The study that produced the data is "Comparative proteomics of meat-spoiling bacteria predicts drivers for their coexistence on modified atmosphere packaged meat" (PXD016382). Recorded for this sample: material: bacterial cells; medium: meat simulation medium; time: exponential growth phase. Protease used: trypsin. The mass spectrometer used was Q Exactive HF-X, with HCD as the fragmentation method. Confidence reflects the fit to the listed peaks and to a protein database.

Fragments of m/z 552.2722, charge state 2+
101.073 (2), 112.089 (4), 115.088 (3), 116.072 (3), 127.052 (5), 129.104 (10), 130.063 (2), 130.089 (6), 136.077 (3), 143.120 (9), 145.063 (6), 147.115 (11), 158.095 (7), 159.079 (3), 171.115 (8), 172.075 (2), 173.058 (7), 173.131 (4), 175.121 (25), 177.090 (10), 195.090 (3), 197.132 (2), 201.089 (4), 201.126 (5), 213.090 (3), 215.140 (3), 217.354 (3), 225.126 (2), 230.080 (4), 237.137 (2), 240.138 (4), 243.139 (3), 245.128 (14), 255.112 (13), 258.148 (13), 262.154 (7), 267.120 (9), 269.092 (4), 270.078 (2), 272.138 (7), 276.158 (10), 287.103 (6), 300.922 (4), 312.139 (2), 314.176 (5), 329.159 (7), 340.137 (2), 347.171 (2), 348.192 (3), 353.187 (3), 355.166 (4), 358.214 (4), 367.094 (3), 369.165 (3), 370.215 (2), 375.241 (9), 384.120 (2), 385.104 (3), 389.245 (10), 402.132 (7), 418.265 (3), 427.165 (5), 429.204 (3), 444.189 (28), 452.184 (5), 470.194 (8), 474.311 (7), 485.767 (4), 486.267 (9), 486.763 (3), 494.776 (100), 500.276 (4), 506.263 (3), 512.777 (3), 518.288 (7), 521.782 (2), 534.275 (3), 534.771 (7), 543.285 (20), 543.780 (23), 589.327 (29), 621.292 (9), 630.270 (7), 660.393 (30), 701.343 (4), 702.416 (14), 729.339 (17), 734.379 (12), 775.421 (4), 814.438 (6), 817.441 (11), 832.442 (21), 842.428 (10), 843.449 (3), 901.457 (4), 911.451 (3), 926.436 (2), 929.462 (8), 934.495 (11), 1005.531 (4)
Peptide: DGNDLAEIEK (confidence 0.99)
Modified residues: none
Calculated mass: 1102.5142 Da
Explained intensity: 21%
Cleavages seen: 8 of 9
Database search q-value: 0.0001
From protein: Transketolase (tkt, A0AAW8R8E8)
Location: 219-228
Organism: Carnobacterium divergens
Observed mass: 1102.530 Da
Peak labels:
  147.12 y1
  276.16 y2
  389.25 y3
  518.29 y4
  589.33 y5
  702.42 y6
  817.44 y7
  173.06 b2
  287.10 b3
  402.13 b4
  129.10 y1-18
  130.09 y1-17
  258.15 y2-18
  500.28 y4-18
  269.09 b3-18
  270.08 b3-17
  384.12 b4-18
  385.10 b4-17
  145.06 a2